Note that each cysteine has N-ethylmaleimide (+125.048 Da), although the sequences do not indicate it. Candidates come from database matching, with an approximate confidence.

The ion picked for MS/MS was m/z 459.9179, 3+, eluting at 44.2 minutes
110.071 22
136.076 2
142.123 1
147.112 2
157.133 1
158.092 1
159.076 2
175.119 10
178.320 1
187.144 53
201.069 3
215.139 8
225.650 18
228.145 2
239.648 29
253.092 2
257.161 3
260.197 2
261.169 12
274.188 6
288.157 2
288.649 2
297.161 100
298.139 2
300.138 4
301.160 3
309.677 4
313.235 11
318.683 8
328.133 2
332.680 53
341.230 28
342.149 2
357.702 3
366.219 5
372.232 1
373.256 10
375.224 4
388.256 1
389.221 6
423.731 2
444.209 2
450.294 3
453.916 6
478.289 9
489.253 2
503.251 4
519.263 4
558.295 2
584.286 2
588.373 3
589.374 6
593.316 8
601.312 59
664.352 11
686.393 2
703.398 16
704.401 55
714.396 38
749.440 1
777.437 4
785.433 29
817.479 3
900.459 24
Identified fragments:
y1 +R	175.119
y2 +V	274.188
y3 +V	373.256
y4 +C	601.312
y4^2	301.160
y5 +L	714.396
y5^2	357.702
y6 +A	785.433
y7 +D	900.459
y8^2 +H	519.263
b2 +RA	228.145
b3 +L	341.230
b4 +H	478.289
b4^2	239.648
b5 +D	593.316
b5^2	297.161
b6 +A	664.352
b6^2	332.680
b7 +L	777.437
b7^2	389.221
b8^2 +C	503.251
y1-NH3	158.092
y2-NH3	257.161
y4-NH3	584.286
b5-H2O^2	288.157
b5-NH3^2	288.649
a3	313.235
a4	450.294
a7	749.440
parent-H2O^3	453.916
internal HD	253.092
internal CV-CO	300.138
internal CV	328.133
internal LC	342.149
H immonium	110.071
Best candidate: RALHDALCVVR
Estimated confidence: tentative
Alternative assignments: RALHDAICVVR [speculative]

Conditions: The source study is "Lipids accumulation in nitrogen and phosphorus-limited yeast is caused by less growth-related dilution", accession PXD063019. Organisms in this study: Yarrowia lipolytica and Rhodotorula toruloides. The proteins were cleaved with trypsin. Fragmentation by HCD.